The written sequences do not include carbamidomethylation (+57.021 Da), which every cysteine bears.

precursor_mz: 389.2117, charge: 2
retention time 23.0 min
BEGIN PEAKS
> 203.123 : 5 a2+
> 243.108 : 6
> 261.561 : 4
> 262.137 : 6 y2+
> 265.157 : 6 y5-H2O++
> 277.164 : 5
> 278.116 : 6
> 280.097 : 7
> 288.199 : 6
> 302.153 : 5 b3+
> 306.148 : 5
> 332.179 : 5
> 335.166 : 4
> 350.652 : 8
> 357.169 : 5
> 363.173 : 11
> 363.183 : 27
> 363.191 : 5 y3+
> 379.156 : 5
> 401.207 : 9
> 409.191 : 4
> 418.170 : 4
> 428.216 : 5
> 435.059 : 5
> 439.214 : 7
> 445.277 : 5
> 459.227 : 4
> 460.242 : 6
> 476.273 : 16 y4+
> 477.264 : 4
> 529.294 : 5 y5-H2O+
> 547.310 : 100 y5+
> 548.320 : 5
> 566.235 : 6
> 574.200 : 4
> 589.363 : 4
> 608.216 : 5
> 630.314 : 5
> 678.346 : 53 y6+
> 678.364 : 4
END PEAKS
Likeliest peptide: VMAITDK
Confidence: confident
Modified residues: none
Chemical formula: C33H60N8O11S
Calculated monoisotopic mass: 776.4102 Da
Precursor mass error: -1.8 ppm
Cleavages seen: 5 of 6
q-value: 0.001
Protein: threonine--tRNA ligase (NEF87_001418, A0ABY6HNP2)
Species: Candidatus Lokiarchaeum

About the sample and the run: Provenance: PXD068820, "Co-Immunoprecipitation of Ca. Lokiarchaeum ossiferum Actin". Species: Candidatus Lokiarchaeum ossiferum. Recorded for this sample: material: formaldehyde-crosslinked cell lysate; treatment: anti-Lokiactin antibody pull-down; extract: immunoprecipitation, on-bead digest. The enzyme used for digestion was trypsin. For these measurements the instrument was timsTOF HT.